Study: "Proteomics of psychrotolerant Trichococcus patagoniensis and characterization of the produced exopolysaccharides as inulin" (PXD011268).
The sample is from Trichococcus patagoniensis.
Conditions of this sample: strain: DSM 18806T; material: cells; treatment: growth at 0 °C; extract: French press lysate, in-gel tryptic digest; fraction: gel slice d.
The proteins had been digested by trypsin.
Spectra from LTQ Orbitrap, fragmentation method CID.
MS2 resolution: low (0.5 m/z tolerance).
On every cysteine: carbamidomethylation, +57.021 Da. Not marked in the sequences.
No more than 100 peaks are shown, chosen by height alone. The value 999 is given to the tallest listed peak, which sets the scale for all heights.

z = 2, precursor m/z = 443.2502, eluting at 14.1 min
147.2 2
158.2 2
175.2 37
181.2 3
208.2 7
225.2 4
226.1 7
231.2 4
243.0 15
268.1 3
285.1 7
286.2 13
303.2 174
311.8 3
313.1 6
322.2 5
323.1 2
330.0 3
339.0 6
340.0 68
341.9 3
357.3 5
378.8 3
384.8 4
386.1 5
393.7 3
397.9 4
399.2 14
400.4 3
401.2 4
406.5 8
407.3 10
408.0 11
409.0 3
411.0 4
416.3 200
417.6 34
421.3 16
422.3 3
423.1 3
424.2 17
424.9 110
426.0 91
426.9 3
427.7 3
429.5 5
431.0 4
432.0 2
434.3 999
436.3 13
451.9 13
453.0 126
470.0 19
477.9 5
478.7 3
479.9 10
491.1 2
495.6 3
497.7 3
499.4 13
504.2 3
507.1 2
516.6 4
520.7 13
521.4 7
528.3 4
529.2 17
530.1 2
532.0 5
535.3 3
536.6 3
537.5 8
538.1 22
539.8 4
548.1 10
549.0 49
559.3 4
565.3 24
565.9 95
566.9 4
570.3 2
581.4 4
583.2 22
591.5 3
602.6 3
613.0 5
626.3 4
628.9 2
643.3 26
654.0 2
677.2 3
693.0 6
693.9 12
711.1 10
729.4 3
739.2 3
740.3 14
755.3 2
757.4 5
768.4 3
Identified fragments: 175.2: y1 +R, 303.2: y2 +Q, 416.3: y3 +I, 643.3: y5 +NL, 583.2: b5, 340.0: b3-NH3, 453.0: b4-NH3, 565.3: b5-H2O, 434.3: p-H2O++
Possible identities:
- QNNLIQR (prob. 99%)
Formula: C36H64N14O12
Explained intensity: 65%
Species: Trichococcus patagoniensis
Neutral mass: 884.486 Da
Order taken from the database: Q1-N2, N3-L4